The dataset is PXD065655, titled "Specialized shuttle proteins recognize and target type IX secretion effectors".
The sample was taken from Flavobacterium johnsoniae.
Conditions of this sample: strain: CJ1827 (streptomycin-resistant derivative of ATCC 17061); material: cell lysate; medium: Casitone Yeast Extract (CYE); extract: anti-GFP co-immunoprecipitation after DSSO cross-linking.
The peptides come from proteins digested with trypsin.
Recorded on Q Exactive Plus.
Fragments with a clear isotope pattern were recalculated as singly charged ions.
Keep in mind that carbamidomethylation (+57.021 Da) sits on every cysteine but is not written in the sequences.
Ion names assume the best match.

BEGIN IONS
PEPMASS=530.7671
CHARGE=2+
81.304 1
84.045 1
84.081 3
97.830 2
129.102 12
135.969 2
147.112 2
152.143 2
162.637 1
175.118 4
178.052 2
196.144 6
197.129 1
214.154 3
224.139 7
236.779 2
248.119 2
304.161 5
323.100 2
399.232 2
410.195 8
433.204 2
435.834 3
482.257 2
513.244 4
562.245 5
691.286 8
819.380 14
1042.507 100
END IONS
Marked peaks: {"175.118": "y1+ +R", "304.161": "y2+ +E", "433.204": "y3+ +E", "562.245": "y4+ +E", "691.286": "y5+ +E", "819.380": "y6+ +K", "410.195": "y6++", "224.139": "b2-H2O+", "482.257": "b4-NH3+", "214.154": "a2+", "84.045": "imm E-H2O", "84.081": "imm K-NH3"}
Sequence: QLKEEEER (high, 99%)
Modifications: none
Elemental formula: C43H73N13O18
Monoisotopic mass: 1059.5197 Da
Error: -0.0 ppm
Bonds covered: 6 of 7
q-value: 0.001
Protein: Protein involved in gliding motility SprD (SAMN05444388_108159, A0A1M5RII7)
Location: 1219-1226
Species: Flavobacterium johnsoniae
Order not fixed by the main ion series: Q1-L2